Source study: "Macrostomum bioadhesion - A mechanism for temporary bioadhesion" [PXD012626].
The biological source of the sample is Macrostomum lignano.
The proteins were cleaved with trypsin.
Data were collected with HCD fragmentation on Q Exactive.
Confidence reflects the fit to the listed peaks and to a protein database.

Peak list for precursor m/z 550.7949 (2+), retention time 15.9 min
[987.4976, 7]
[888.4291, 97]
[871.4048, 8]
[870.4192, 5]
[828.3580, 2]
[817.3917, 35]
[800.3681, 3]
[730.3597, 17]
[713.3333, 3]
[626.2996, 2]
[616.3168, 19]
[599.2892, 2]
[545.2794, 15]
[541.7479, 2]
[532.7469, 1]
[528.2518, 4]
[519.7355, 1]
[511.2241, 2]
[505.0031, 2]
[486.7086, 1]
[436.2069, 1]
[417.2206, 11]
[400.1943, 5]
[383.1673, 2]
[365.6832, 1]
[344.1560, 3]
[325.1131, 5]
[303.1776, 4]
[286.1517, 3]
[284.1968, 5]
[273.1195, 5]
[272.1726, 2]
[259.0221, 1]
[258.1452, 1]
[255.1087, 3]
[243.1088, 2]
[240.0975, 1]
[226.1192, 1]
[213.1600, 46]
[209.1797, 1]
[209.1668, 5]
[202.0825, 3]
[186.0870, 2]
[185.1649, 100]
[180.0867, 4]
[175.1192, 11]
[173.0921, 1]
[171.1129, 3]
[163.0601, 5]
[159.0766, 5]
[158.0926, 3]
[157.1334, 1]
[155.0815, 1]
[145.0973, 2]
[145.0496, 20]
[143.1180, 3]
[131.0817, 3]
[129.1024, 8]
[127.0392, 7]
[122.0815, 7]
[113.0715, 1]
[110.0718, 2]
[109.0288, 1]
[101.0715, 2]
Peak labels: 175.12 -> y1+ +R, 303.18 -> y2+ +Q, 417.22 -> y3+ +N, 545.28 -> y4+ +Q, 616.32 -> y5+ +A, 730.36 -> y6+ +N, 365.68 -> y6++, 817.39 -> y7+ +S, 888.43 -> y8+ +A, 987.50 -> y9+ +V, 213.16 -> b2+ +LV, 284.20 -> b3+ +A, 158.09 -> y1-NH3+, 286.15 -> y2-NH3+, 400.19 -> y3-NH3+, 528.25 -> y4-NH3+, 599.29 -> y5-NH3+, 713.33 -> y6-NH3+, 800.37 -> y7-NH3+, 870.42 -> y8-H2O+, 871.40 -> y8-NH3+, 436.21 -> y8-NH3++, 185.16 -> a2+, 131.08 -> internal AS-CO, 143.12 -> internal VA-CO, 159.08 -> internal AS, 171.11 -> internal VA, 186.09 -> internal NA, 202.08 -> internal SN, 243.11 -> internal QN, 255.11 -> internal ASN-H2O, 258.15 -> internal VAS, 273.12 -> internal ASN, 344.16 -> internal ASNA, 101.07 -> Q immonium
Interpretation: LVASNAQNQR
Estimated confidence: very strong
Elemental formula: C44H77N17O16
Precursor mass error: +1.7 ppm
Share of listed intensity explained: 82%
Bond coverage: 9 of 9
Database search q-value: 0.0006
Observed mass: 1099.575 Da
Order taken from the database: none